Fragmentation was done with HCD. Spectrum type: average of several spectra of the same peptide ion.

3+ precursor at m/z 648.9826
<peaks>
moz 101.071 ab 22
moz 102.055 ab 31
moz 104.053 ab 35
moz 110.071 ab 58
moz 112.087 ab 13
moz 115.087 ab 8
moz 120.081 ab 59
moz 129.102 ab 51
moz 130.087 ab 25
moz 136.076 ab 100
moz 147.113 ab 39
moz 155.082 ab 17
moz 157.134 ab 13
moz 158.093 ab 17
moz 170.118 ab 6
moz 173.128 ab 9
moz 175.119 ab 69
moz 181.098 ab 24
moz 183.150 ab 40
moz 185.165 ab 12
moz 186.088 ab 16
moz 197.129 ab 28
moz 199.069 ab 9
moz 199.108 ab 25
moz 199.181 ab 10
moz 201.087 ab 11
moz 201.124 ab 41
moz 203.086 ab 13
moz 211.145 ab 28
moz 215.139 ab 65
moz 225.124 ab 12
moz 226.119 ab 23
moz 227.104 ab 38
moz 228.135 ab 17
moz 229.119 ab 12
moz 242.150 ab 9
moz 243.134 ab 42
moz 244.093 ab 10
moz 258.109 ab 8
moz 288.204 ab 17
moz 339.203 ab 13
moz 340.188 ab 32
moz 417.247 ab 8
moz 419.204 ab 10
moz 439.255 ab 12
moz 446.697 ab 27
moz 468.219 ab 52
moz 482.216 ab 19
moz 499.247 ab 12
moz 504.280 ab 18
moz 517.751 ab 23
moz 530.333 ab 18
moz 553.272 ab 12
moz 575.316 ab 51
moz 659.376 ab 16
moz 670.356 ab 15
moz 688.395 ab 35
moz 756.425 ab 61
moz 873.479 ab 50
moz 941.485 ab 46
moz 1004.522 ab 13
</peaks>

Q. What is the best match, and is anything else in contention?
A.
1. PIEVDGSNEMGQLAESLR, 99%

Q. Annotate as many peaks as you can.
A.
- immonium Q, 101.071
- immonium E, 102.055
- immonium M, 104.053
- immonium R-NH3, 112.087
- y1-NH3, 158.093
- y1, 175.119
- a2, 183.150
- b2, 211.145
- y2, 288.204
- b3, 340.188
- b4, 439.255
- y4, 504.280
- y5, 575.316
- y6, 688.395
- y8, 873.479
- y9, 1004.522